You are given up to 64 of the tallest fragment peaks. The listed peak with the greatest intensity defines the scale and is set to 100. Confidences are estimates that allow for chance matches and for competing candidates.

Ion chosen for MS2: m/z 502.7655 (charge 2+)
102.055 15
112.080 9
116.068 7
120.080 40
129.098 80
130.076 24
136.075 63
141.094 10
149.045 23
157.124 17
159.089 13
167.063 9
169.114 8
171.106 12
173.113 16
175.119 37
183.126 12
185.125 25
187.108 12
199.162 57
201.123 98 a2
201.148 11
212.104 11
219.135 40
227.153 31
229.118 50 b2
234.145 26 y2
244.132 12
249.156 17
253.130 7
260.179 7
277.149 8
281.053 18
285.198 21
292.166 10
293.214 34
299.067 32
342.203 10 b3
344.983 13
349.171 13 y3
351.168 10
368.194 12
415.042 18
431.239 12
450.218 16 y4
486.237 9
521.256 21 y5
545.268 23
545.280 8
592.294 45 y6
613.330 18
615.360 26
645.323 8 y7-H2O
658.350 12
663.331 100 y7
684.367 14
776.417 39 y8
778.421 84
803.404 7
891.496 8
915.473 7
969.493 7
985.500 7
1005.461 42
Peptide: DLIAAATDSK
Reliability: 99%
Other candidates: none
Mods: none
Formula: C42H73N11O17
Calculated monoisotopic mass: 1003.5186 Da
Bonds covered: 7 of 9
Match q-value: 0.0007
Order not fixed by the main ion series: D1-L2, S9-K10

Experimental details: Protease: trypsin.